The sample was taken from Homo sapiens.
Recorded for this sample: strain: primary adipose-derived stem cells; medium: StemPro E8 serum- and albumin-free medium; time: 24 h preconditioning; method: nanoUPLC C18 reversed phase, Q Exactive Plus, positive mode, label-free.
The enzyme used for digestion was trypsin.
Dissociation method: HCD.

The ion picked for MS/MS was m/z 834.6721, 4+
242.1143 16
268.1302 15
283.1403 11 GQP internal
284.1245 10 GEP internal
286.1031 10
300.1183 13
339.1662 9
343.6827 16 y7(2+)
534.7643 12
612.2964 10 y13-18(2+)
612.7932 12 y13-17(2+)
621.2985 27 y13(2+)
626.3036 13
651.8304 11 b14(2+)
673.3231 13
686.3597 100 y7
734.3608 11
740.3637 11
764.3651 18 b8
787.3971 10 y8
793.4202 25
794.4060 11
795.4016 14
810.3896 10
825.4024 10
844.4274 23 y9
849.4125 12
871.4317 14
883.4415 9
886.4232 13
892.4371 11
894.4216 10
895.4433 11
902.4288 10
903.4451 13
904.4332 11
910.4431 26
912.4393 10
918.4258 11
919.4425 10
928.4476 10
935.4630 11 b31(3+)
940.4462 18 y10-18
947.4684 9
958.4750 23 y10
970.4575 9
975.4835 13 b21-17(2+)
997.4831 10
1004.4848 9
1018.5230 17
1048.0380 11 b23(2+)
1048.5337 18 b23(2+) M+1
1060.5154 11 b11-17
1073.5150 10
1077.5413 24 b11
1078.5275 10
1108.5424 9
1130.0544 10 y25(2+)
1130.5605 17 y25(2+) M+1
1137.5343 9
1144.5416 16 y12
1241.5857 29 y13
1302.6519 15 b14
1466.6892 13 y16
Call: GHNGLDGLKGQPGAPGVKGEPGAPGENGTPGQTGAR (confidence 0.90)
Modifications: none
Precursor mass error: +5.7 ppm
Matched intensity: 50%
Cleavages seen: 11 of 35
From protein: Collagen alpha-2(I) chain (COL1A2, P08123)
Species: Homo sapiens
Neutral mass: 3334.659 Da